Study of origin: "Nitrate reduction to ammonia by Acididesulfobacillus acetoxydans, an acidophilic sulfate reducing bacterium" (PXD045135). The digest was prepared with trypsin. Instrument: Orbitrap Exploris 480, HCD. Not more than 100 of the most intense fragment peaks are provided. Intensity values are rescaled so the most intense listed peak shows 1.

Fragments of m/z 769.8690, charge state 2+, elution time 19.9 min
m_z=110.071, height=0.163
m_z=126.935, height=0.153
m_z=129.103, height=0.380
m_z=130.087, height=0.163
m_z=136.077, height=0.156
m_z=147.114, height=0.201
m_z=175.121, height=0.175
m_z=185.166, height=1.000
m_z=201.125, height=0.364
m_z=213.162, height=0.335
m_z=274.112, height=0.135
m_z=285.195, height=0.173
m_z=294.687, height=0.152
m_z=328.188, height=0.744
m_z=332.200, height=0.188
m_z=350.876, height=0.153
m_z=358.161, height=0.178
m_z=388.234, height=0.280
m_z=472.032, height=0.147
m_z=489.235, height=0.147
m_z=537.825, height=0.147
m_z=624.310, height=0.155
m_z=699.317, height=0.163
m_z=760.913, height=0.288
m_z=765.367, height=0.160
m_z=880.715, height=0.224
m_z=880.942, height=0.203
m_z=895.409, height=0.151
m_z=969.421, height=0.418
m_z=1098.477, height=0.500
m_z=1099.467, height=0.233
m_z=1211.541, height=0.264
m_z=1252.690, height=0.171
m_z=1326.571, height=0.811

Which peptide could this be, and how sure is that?
  LVDIETEDEYQGK [99%]

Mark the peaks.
[(185.166, "a2"), (1326.571, "y11"), (328.188, "b3"), (1098.477, "y9"), (969.421, "y8"), (129.103, "y1-H2O"), (213.162, "b2"), (1211.541, "y10"), (147.114, "y1"), (332.200, "y3"), (358.161, "int(DIE)"), (130.087, "y1-NH3"), (136.077, "immonium Y"), (624.310, "y5")]

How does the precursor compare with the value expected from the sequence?
The calculated m/z comes out at 769.8647, for an error of +5.6 ppm.

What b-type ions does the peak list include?
b2 and b3.

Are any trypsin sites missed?
No.

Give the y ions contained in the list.
y1, y3, y5, y8, y9, y10 and y11.